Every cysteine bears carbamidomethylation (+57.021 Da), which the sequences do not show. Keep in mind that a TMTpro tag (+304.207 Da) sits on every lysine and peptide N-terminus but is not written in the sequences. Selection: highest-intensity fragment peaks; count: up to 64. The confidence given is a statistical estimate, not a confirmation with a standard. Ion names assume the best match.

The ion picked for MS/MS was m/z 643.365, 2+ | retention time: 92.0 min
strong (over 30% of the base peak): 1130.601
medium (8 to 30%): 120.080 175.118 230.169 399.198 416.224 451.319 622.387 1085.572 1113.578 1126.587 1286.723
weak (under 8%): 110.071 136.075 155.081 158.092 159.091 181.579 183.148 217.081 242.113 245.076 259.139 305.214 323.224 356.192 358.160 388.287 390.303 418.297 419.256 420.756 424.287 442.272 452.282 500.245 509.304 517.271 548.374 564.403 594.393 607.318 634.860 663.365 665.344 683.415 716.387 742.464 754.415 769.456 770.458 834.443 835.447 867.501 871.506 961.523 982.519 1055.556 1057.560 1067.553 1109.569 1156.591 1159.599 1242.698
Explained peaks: {"Imm-F": 120.080, "y1-NH3+": 158.092, "y1+": 175.118, "y5++": 259.139, "tag ion": 305.214, "y4-NH3+": 399.198, "y4+": 416.224, "a1+": 424.287, "b1+": 452.282, "y5-NH3+": 500.245, "b2+": 509.304, "y5+": 517.271, "a3+": 594.393, "b3+": 622.387, "b4+": 769.456, "y8+": 834.443}
Peptide matches:
  FGLFTPGSR: secure
Modifications: only the fixed ones; Formula: C54[13C]7H93N13[15N]2O15; Matched intensity: 20%; Species: Mus musculus; Observed mass: 1284.715 Da

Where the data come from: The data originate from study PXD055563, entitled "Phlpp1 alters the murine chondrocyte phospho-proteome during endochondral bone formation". The sample material stems from Mus musculus. Sample details: material: chondrocytes; extract: total protein (unenriched); fraction: 10. Protease: trypsin. Instrument | Orbitrap Fusion Lumos.